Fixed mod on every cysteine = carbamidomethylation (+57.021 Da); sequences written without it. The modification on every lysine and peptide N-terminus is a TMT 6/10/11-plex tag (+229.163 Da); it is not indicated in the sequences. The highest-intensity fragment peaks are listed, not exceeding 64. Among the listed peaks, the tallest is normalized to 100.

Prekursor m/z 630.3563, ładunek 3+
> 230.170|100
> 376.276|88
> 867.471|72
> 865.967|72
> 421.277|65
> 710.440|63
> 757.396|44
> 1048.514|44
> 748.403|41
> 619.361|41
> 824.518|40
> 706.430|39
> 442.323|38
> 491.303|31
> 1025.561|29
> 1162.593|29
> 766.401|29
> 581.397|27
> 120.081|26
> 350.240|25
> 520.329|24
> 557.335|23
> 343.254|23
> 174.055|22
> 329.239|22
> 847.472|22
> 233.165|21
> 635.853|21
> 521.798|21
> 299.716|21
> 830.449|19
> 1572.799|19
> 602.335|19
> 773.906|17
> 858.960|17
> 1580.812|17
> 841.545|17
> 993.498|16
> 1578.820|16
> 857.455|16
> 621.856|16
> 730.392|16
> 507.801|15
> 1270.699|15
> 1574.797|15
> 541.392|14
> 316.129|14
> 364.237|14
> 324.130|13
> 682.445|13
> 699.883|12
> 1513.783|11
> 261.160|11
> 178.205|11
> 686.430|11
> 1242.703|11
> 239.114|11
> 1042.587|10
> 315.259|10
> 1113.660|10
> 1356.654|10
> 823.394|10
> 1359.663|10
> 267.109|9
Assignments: intact tag = 230.170 | b3^2 = 299.716 | a1 = 315.259 | PW[+31.9898] internal = 316.129 | b1 = 343.254 | b4^2 = 364.237 | y1 = 376.276 | b2 = 442.323 | y2 = 491.303 | b6^2 = 521.798 | b3-NH3 = 581.397 | y3-NH3 = 602.335 | y3 = 619.361 | b8^2 = 635.853 | b9^2 = 699.883 | b4-NH3 = 710.440 | y4-H2O = 730.392 | y4 = 748.403 | b10^2 = 757.396 | y10^2 = 773.906 | b5 = 824.518 | y5-NH3 = 830.449 | y5 = 847.472 | b6-NH3 = 1025.561 | b6 = 1042.587 | y6-NH3 = 1048.514 | y7 = 1162.593 | a8 = 1242.703 | b8 = 1270.699 | b10 = 1513.783
Top candidate: IVREPW[+31.9898]VEQDK
Match confidence: 90%
Could also be: -
Calculated monoisotopic mass: 1888.0460 Da | Error: +0.6 ppm | Matched intensity: 55% | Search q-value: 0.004 | Organism: Mus musculus | Precursor neutral mass: 1888.047 Da | Order taken from the database: none

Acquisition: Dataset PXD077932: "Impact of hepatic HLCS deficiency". Taxon: Mus musculus. Conditions of this sample: run type: fraction series; material: liver; genotype: Hlcs floxed; time: 24 h fasted; tmt mix: eGFP-injected control and iCre-injected Hlcs liver knockout; fraction: 4. The protease used was trypsin. Tandem mass spectra were obtained on Orbitrap Fusion Lumos by means of HCD fragmentation.